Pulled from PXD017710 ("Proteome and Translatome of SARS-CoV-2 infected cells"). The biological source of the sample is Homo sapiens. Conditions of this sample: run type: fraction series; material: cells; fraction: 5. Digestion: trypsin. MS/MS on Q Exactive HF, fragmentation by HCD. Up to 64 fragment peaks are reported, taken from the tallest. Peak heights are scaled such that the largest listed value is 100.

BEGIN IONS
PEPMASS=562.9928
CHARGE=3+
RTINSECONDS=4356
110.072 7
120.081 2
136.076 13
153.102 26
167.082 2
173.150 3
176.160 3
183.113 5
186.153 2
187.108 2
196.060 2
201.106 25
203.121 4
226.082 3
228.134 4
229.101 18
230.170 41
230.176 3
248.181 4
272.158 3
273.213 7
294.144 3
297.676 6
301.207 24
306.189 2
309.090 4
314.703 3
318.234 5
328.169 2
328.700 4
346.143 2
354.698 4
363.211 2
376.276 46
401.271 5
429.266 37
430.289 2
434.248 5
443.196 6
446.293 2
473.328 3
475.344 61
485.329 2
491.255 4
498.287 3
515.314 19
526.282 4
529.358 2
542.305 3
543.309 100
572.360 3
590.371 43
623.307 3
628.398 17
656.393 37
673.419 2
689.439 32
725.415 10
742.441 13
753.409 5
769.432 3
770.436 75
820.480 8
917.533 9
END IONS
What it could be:
#1 [+229.1629]-AQNLNPMVDVK[+229.1629]	0.99
Theoretical neutral mass: 1685.9540 Da
Error: +1.5 ppm
Share of listed intensity explained: 80%
Bonds covered: 10 of 10
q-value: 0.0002
Protein's organism: Homo sapiens
Observed mass: 1685.957 Da
Fragment annotation: 376.276 = y1 +K[+229.1629], 475.344 = y2 +V, 590.371 = y3 +D, 689.439 = y4 +V, 820.480 = y5 +M, 917.533 = y6 +P, 301.207 = b1 +[+229.1629]-A, 429.266 = b2 +Q, 543.309 = b3 +N, 656.393 = b4 +L, 770.436 = b5 +N, 572.360 = y3-H2O, 526.282 = b3-NH3, 753.409 = b5-NH3, 273.213 = a1, 401.271 = a2, 515.314 = a3, 628.398 = a4, 742.441 = a5, 201.106 = internal-PM-CO, 228.134 = internal-NL, 229.101 = internal-PM, 328.169 = internal-PMV, 346.143 = internal-MVD, 443.196 = internal-PMVD, 230.170 = intact tag